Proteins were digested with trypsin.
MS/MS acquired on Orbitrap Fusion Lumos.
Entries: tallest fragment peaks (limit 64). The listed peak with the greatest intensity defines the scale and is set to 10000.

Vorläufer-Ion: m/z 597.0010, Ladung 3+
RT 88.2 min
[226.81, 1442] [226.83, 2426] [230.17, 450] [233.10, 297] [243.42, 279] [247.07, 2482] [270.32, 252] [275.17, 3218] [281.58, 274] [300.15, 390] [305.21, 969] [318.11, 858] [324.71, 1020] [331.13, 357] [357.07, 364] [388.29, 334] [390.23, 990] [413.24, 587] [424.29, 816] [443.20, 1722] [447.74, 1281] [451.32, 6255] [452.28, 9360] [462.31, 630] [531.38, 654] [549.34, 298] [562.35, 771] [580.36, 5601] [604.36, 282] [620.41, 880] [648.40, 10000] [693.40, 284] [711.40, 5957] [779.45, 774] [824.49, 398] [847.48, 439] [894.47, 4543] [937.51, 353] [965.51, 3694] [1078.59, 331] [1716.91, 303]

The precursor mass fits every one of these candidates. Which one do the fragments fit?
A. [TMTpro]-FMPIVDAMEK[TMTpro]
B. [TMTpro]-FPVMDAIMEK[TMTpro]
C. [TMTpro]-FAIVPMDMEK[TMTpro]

The answer is B. Count the b and y ions that match: 5 for A, 11 for B and 5 for C.

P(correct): 99%
Labelled peaks: 247.07: int. MD | 300.15: int. DAI | 305.21: whole tag | 318.11: int. MDA | 424.29: a1 | 443.20: int. PVMD | 451.32: y1 | 452.28: b1 | 549.34: b2 | 562.35: y2-18 | 580.36: y2 | 620.41: a3 | 648.40: b3 | 711.40: y3 | 779.45: b4 | 824.49: y4 | 894.47: b5 | 937.51: a6 | 965.51: b6 | 1078.59: b7